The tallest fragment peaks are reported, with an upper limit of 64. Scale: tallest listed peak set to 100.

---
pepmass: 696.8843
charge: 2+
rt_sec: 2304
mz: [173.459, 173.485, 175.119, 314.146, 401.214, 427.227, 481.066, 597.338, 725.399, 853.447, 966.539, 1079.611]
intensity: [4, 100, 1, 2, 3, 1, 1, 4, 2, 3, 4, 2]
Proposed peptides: {"GQQILQQPVPER": "high"}
Mods: none
Molecular formula: C60H101N19O19
Monoisotopic mass: 1391.7521 Da
Precursor mass error: +1.4 ppm
Measured neutral mass: 1391.754 Da
Order taken from the database: G1-Q3, P8-V9, P10-E11
Fragment ions: 175.119 is y1, 314.146 is b3, 401.214 is y3, 427.227 is b4, 597.338 is y5, 725.399 is y6, 853.447 is y7, 966.539 is y8, 1079.611 is y9

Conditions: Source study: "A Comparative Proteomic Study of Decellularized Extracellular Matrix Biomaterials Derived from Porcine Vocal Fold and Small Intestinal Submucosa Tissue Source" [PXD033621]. The specimen is from Sus scrofa. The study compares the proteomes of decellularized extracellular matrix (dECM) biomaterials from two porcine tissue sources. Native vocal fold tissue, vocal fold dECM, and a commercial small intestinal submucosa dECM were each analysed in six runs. Sample details: material: vocal fold; treatment: native (not decellularized). The enzyme used for digestion was trypsin. Analysis was carried out on Orbitrap Fusion.